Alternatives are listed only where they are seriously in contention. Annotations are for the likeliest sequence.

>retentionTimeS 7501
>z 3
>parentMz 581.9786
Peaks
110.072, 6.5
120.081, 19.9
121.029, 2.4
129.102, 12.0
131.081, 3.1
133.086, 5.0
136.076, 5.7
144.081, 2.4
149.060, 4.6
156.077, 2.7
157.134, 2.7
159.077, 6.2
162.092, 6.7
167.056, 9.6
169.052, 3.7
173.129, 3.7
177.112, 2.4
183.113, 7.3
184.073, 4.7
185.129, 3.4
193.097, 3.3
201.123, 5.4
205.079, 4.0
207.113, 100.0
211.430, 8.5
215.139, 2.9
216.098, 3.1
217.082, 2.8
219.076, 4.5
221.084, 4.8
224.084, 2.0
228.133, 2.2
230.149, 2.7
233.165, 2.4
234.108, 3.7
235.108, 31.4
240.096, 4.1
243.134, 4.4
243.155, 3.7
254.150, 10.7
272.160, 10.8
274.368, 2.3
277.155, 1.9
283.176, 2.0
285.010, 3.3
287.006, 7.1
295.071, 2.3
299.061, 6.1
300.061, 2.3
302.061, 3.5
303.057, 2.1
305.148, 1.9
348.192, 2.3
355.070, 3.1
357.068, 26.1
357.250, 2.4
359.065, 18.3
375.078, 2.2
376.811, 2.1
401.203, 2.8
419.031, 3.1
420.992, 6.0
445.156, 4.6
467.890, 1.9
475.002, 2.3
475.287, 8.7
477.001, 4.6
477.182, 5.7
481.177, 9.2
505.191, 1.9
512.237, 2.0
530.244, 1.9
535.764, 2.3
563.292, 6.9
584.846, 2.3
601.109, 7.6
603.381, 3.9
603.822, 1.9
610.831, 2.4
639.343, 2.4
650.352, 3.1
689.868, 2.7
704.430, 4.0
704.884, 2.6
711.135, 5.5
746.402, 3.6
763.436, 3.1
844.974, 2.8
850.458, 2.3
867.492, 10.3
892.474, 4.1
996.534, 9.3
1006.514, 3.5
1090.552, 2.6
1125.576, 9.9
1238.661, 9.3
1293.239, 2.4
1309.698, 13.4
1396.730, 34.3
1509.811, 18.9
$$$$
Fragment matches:
234.108	y2 +NT
475.287	y4 +KL
603.381	y5 +K
704.430	y6 +T
867.492	y7 +Y
996.534	y8 +E
1125.576	y9 +E
563.292	y9^2
1238.661	y10 +L
1309.698	y11 +A
1396.730	y12 +S
1509.811	y13 +L
235.108	b2 +SF
348.192	b3 +L
216.098	y2-H2O
217.082	y2-NH3
850.458	y7-NH3
610.831	y10-H2O^2
689.868	y12-H2O^2
746.402	y13-H2O^2
207.113	a2
131.081	SA-CO internal
157.134	AL-CO internal
159.077	SA internal
173.129	LS-CO internal
183.113	LS-H2O internal
185.129	AL internal
201.123	LS internal
215.139	LE-CO internal
228.133	LN internal
230.149	TK internal
243.134	LE internal
254.150	LSA-H2O internal
272.160	LSA internal
401.203	SALE internal
120.081	imm F
136.076	imm Y
Rank 1: SFLSALEEYTKKLNT [0.99]
Modifications: none; Formula: C79H126N18O26; Calculated monoisotopic mass: 1742.9091 Da; Error: +2.8 ppm; Share of listed intensity explained: 57%; Protein match: Apolipoprotein A-I (APOA1, P02647); Protein's organism: Homo sapiens; Order taken from the database: S1-F2, K12-L13, N14-T15

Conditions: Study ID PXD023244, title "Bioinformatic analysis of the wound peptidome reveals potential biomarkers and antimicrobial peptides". Sampled organism(s): Homo sapiens. Experimental condition: material: wound fluid; method: Q Exactive HF-X, label free, data-dependent acquisition. The peptides went into the measurement without being digested by a protease.